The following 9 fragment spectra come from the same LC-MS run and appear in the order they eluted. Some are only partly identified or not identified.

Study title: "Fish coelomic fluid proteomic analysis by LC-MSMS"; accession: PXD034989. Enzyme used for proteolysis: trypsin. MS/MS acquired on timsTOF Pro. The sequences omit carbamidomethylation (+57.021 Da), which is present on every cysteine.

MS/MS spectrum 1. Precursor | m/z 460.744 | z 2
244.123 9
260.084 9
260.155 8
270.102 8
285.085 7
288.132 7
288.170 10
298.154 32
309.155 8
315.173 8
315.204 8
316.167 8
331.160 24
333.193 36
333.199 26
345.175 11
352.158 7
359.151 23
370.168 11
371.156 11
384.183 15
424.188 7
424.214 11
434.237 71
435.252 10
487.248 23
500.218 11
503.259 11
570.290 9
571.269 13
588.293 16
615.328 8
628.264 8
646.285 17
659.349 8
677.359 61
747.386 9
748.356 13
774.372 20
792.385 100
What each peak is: 333.193 [y2], 434.237 [y3], 677.359 [y6], 792.385 [y7], 331.160 [b3], 487.248 [b5], 588.293 [b6], 774.372 [b7], 316.167 [y2-17], 659.349 [y6-18], 370.168 [b4-18], 371.156 [b4-17], 570.290 [b6-18], 571.269 [b6-17], 260.084 [int DSG], 288.132 [int TW], 345.175 [int SGVT], 359.151 [int DSGV]
Interpretation: KDSGVTWK, secure, 99%

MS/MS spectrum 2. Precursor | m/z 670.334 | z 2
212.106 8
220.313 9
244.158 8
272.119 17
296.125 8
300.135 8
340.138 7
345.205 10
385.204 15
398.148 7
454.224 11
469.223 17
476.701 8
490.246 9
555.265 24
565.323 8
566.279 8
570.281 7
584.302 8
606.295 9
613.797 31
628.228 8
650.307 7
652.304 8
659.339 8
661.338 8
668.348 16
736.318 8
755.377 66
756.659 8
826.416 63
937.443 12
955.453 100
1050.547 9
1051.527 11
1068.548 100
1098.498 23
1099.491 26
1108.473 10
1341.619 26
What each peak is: 555.265 [y4], 668.348 [y5], 755.377 [y6], 826.416 [y7], 955.453 [y8], 1068.548 [y9], 584.302 [y10(2+)], 272.119 [b3], 385.204 [b4], 937.443 [y8-18], 469.223 [y8-18(2+)], 1050.547 [y9-18], 1051.527 [y9-17], 661.338 [p-18(2+)]
Interpretation: DGVIEASINHER, secure, 99%

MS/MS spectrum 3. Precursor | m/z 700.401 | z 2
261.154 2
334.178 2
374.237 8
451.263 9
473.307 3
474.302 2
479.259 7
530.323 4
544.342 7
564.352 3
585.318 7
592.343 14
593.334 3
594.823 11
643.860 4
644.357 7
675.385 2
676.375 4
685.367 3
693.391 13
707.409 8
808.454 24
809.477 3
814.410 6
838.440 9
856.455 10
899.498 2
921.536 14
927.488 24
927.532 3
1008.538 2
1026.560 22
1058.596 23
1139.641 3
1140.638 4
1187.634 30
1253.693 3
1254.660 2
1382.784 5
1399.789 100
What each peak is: 261.154 [y2], 374.237 [y3], 473.307 [y4], 544.342 [y5], 707.409 [y6], 808.454 [y7], 921.536 [y8], 1058.596 [y9], 1187.634 [y10], 643.860 [y11(2+)], 479.259 [b4], 592.343 [b5], 693.391 [b6], 856.455 [b7], 927.488 [b8], 1026.560 [b9], 1139.641 [b10], 1253.693 [b11], 585.318 [y10-18(2+)], 675.385 [b6-18], 838.440 [b7-18], 1008.538 [b9-18], 451.263 [a4], 564.352 [a5], 899.498 [a8], 1399.789 [p], 1140.638 [b10 iso1]
Interpretation: LVEHLTYAVLNK, secure, 99%

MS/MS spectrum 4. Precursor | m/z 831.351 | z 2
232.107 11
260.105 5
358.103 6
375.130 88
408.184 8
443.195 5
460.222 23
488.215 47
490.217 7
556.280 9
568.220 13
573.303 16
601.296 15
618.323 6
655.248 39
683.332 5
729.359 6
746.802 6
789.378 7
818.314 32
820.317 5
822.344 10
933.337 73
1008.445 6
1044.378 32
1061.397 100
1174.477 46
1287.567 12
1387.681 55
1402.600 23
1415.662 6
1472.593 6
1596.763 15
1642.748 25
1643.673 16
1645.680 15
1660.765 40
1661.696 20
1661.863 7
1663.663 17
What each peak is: 408.184 [y3], 568.220 [y4], 655.248 [y5], 818.314 [y6], 933.337 [y7], 1061.397 [y8], 1174.477 [y9], 1287.567 [y10], 1402.600 [y11], 260.105 [b2], 375.130 [b3], 488.215 [b4], 601.296 [b5], 729.359 [b6], 1044.378 [y8-17], 232.107 [a2], 460.222 [a4], 573.303 [a5], 822.344 [p-18(2+)], 1661.696 [p]
Interpretation: CVDLLQDYSCTCK, secure, 99%

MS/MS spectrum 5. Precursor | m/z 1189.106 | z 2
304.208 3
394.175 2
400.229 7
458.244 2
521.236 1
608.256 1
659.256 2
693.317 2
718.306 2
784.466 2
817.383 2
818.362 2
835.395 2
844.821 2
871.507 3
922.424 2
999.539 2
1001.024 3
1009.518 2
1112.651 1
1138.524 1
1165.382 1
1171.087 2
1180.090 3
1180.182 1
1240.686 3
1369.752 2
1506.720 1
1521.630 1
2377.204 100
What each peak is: 400.229 [y3], 784.466 [y7], 871.507 [y8], 999.539 [y10], 1112.651 [y11], 1240.686 [y12], 521.236 [b5], 608.256 [b6], 835.395 [b8], 922.424 [b9], 1506.720 [b16], 718.306 [b7-18], 817.383 [b8-18], 818.362 [b8-17], 1180.090 [p-18(2+)], 2377.204 [p]
Interpretation: QYSAASQVSSGAQLGASTGLLPQR, probable, 90%

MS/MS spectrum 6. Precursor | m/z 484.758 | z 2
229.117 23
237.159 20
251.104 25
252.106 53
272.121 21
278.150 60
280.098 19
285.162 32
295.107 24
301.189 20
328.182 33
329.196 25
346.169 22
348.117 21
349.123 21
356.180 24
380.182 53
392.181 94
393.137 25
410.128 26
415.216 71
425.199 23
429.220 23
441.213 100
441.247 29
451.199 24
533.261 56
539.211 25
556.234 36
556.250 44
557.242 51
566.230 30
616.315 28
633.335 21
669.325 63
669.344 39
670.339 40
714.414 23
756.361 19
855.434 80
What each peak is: 278.150 [y2], 441.213 [y3], 556.250 [y4], 669.325 [y5], 855.434 [y7], 539.211 [y4-17], 392.181 [int LDY], 415.216 [int SVLD]
Interpretation: ISVLDYMK, probable, 85%; anything else, outside chance, 15%

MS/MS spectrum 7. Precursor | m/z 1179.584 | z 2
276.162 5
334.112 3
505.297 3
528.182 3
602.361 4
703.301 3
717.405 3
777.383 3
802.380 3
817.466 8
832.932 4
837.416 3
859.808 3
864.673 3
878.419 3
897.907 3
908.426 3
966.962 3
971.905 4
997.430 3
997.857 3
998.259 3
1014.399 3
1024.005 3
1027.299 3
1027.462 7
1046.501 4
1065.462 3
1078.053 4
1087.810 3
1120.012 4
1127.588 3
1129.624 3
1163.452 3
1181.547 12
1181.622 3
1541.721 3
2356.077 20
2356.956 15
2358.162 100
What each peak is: 276.162 [y2], 602.361 [y5], 817.466 [y7], 1541.721 [b15], 2358.162 [p]
Interpretation: EALLGNCSVTADPNVTNVQVTR, outside chance, 30%; anything else, favoured, 70%

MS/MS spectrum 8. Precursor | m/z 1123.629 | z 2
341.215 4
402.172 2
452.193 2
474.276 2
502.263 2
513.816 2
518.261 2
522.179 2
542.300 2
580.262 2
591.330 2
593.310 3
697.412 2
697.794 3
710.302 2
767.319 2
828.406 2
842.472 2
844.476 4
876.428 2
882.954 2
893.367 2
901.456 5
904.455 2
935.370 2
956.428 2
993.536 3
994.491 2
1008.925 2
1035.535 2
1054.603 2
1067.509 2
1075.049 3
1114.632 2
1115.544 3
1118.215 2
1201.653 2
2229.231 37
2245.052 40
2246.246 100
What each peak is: 341.215 [y3], 842.472 [y8], 452.193 [b4], 993.536 [b20-17(2+)], 1114.632 [p-18(2+)], 2246.246 [p]
Interpretation: QHDAGVLITGLSVLPGYAIPPK, uncertain, 60%; anything else, uncertain, 40%

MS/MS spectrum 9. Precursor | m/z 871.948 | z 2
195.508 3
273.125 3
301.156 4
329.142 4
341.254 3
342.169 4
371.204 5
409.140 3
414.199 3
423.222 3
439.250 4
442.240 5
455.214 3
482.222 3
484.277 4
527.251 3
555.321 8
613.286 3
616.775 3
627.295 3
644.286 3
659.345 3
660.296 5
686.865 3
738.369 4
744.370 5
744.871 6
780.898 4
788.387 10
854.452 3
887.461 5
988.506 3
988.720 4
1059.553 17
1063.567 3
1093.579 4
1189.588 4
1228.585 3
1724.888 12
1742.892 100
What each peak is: 423.222 [y3], 659.345 [y5], 788.387 [y6], 887.461 [y7], 988.506 [y8], 1059.553 [y9], 686.865 [y12(2+)], 744.370 [y13(2+)], 555.321 [b6], 1742.892 [p], 744.871 [y13(2+) iso1]
Interpretation: ALADALEATVEHVFEK, secure, 98%